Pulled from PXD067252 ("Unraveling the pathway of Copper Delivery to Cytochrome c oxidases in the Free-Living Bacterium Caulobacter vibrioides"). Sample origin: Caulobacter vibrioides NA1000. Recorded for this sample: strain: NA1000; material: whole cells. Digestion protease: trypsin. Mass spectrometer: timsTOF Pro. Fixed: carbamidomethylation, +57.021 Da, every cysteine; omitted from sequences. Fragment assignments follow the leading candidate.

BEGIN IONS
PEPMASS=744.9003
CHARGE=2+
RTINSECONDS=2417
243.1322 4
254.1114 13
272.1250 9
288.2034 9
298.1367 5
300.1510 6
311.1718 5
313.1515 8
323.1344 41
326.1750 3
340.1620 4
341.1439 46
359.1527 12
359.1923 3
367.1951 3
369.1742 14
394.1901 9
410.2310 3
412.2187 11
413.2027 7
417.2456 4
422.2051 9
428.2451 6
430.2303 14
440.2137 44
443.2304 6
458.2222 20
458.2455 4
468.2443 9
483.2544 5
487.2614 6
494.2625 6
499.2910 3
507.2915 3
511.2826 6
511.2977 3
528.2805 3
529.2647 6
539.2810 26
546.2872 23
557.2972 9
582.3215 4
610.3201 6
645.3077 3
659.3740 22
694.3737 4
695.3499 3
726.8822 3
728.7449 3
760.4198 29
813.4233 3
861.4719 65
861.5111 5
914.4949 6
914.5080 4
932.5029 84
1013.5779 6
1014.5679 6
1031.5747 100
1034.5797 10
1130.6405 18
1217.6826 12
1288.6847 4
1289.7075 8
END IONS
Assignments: 288.2034 [y2]; 417.2456 [y3]; 546.2872 [y4]; 659.3740 [y5]; 760.4198 [y6]; 861.4719 [y7]; 932.5029 [y8]; 1031.5747 [y9]; 1130.6405 [y10]; 1217.6826 [y11]; 272.1250 [b3]; 359.1527 [b4]; 458.2222 [b5]; 557.2972 [b6]; 528.2805 [y4-H2O]; 529.2647 [y4-NH3]; 914.4949 [y8-H2O]; 458.2455 [y8-NH3²⁺]; 1013.5779 [y9-H2O]; 507.2915 [y9-H2O²⁺]; 254.1114 [b3-H2O]; 341.1439 [b4-H2O]; 440.2137 [b5-H2O]; 539.2810 [b6-H2O]; 610.3201 [b7-H2O]; 430.2303 [a5]; 243.1322 [LE internal]
Putative IDs:
1. EAASVVATTLEEIR - 99%
Molecular formula: C63H109N17O24; Calculated mass: 1487.7831 Da; Precursor error: +2.0 ppm; Species: Caulobacter vibrioides; Measured neutral mass: 1487.786 Da